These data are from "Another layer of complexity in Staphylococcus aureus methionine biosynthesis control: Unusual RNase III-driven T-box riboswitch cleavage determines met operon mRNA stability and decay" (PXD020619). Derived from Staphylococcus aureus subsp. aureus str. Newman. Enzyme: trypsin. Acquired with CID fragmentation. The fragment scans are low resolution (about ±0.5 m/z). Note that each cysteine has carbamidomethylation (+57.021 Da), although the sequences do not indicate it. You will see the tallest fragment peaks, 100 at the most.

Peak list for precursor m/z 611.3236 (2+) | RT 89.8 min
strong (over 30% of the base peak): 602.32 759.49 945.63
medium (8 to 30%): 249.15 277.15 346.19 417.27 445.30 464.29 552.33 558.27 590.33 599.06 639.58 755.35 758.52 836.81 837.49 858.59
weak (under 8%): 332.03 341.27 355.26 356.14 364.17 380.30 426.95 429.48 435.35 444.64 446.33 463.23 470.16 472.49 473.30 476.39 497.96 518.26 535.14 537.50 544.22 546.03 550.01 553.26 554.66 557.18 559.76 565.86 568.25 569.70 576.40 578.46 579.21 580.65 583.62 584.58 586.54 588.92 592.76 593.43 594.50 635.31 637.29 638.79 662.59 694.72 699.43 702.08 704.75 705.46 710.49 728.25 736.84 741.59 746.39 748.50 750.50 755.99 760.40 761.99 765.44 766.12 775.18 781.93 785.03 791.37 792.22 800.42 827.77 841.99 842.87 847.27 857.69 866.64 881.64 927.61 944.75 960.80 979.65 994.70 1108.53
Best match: LYSVPWGTYK(+8) [99%]
Modifications: a heavy SILAC label on K10
Elemental formula: C54[13C]6H84N10[15N]2O15
Share of listed intensity explained: 53%
Backbone bonds with an ion: 4 of 9
Measured neutral mass: 1220.633 Da
Residues the ladder does not order: L1-Y2, P5-W6, G7-K10
Fragment ions: 476.39 = y(4), 759.49 = y(6), 380.30 = y(6)++, 858.59 = y(7), 945.63 = y(8), 277.15 = b(2), 364.17 = b(3), 463.23 = b(4), 927.61 = y(8)-H2O, 464.29 = y(8)-H2O++, 346.19 = b(3)-H2O, 445.30 = b(4)-H2O, 249.15 = a(2), 435.35 = a(4), 602.32 = parent-H2O++, 446.33 = b(4)-H2O isotope, 760.40 = y(6) isotope